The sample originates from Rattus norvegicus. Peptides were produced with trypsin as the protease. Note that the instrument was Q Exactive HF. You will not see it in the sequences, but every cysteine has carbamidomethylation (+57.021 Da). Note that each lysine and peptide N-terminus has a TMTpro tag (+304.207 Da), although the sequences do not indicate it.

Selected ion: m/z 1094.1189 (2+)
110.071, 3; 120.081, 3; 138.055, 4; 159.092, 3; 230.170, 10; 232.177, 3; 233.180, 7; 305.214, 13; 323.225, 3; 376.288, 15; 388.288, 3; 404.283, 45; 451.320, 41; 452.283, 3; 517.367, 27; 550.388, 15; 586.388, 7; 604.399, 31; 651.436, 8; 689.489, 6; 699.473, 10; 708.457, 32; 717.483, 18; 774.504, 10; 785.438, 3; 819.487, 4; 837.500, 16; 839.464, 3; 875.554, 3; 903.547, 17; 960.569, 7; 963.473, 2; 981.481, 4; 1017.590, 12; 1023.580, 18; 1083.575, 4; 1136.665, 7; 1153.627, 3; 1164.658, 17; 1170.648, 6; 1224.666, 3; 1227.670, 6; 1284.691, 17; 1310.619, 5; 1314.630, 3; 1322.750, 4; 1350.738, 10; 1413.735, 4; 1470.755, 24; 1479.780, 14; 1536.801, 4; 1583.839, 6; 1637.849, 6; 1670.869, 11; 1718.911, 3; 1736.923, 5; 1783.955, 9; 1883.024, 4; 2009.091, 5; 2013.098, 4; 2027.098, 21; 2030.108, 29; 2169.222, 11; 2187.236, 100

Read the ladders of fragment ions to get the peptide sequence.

The neutral mass calculated from the precursor m/z 1094.1189 and charge 2+ is 2186.223 Da.

y series, read from the C-terminus, beginning at water plus a proton (19.018):
y1 451.320: +432.302 = K(+304.21)
y2 550.388: +99.068 = V
y3 651.436: +101.048 = T
y4 708.457: +57.021 = G
y5 837.500: +129.043 = E
y6 1023.580: +186.080 = W
y7 1170.648: +147.068 = F
y8 1227.670: +57.022 = G
y9 1284.691: +57.021 = G
y10 1413.735: +129.044 = E
y11 1470.755: +57.020 = G
y12 1583.839: +113.084 = L/I
y13 1670.869: +87.030 = S
y14 1783.955: +113.086 = L/I
From the last y ion to the intact peptide (MH+): 403.28 = V with the terminal +304.21

b series read N-terminus first; origin at a proton (1.007):
b1 404.283: +403.276 = V with the terminal +304.21
b2 517.367: +113.084 = L/I
b3 604.399: +87.032 = S
b4 717.483: +113.084 = L/I
b5 774.504: +57.021 = G
b6 903.547: +129.043 = E
b7 960.569: +57.022 = G
b8 1017.590: +57.021 = G
b9 1164.658: +147.068 = F
b10 1350.738: +186.080 = W
b11 1479.780: +129.042 = E
b12 1536.801: +57.021 = G
b13 1637.849: +101.048 = T
b14 1736.923: +99.074 = V
From the last b ion to the whole peptide (MH+ - H2O): 432.30 = K(+304.21)

The matched peptide is VLSIGEGGFWEGTVK, calculated mass 2186.223 Da. The steps do not tell L from I, so the letters chosen there are not shown by the ladders.

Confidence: almost certain, 99%
Explained peaks: F immonium 120.08, W immonium 159.09, whole tag 305.21, a1 376.29, b1 404.28, y1 451.32, b2 517.37, y2 550.39, b3-18 586.39, b3 604.40, y3 651.44, a4 689.49, b4-18 699.47, y4 708.46, b4 717.48, b5 774.50, y5-18 819.49, y5 837.50, a6 875.55, b6 903.55, b7 960.57, b8 1017.59, y6 1023.58, a9 1136.67, y7-17 1153.63, b9 1164.66, y7 1170.65, y8 1227.67, y9 1284.69, a10 1322.75, b10 1350.74, y10 1413.74, y11 1470.76, b11 1479.78, b12 1536.80, y12 1583.84, b13 1637.85, y13 1670.87, b14-18 1718.91, b14 1736.92, y14 1783.96, parent 2187.24